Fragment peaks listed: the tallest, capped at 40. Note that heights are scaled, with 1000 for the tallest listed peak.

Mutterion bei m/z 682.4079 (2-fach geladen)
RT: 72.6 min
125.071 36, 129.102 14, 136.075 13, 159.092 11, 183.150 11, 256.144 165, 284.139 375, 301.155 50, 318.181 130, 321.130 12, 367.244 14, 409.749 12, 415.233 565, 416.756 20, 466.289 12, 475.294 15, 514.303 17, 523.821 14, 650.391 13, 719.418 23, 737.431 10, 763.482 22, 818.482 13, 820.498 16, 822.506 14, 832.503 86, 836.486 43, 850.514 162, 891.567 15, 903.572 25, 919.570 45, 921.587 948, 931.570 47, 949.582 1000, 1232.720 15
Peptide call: IPRVPSLSVPWL
Certainty: 99%
Modified residues: none
Theoretical neutral mass: 1362.8024 Da
Mass error: -0.8 ppm
Bond coverage: 7 of 11
Species: Homo sapiens
Order taken from the database: I1-R3, V4-S6
Annotated peaks:
159.09  Imm-W
183.15  a2
256.14  internal PW-CO
284.14  internal PW
318.18  y2
367.24  b3
415.23  y3
416.76  b8-H2O(2+)
466.29  b9-H2O(2+)
475.29  b9(2+)
514.30  y4
523.82  b10(2+)
650.39  b6
763.48  b7
832.50  b8-H2O
850.51  b8
921.59  a9
931.57  b9-H2O
949.58  b9
1232.72  b11

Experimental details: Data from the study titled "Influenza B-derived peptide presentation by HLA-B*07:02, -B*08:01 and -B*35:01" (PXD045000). The material is from Homo sapiens. Conditions of this sample: strain: C1R.B*07:02; material: B-lymphoblastoid cells; genotype: transfected with HLA-B*07:02; treatment: uninfected; extract: HLA class I peptides immunopurified with W6/32 antibody; fraction: pool 7. Digestion: none; peptides measured without protease treatment. The spectra were recorded on Q Exactive.